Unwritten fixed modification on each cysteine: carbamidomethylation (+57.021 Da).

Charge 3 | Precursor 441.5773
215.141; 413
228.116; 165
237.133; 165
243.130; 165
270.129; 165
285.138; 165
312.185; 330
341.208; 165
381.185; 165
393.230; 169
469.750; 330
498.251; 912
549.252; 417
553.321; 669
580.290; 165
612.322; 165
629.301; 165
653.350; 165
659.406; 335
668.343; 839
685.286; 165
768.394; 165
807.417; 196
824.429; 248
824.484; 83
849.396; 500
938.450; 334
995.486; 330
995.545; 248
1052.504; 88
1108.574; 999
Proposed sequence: TLLGGGGVDGAIHR
How sure: fairly confident, 90%
Close rivals: -
Modified residues: none
Formula: C56H95N19O18
Calculated mass: 1321.7102 Da
Precursor error: -0.1 ppm
Explained intensity: 51%
Backbone bonds with an ion: 6 of 13
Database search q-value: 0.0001
Species: Oncorhynchus mykiss
Order not shown by the fragments: T1-L2, G7-V8, G10-R14
Peak assignments: y(12) 1108.574, y(11)^2 498.251, y(6) 668.343, y(5) 553.321, b(2) 215.141, y(10)^2 469.750, y(11) 995.486, y(8) 824.429, y(8)-NH3 807.417

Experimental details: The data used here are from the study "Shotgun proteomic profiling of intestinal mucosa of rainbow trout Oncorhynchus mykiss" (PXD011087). organism=Oncorhynchus mykiss. Experimental condition: material: posterior intestinal mucosa; treatment: Yersinia ruckeri biotype 1 (CSF007-82) bath exposure; time: 3 days post exposure; extract: FASP tryptic digest. Digestion: trypsin. The spectra were recorded on TripleTOF 5600.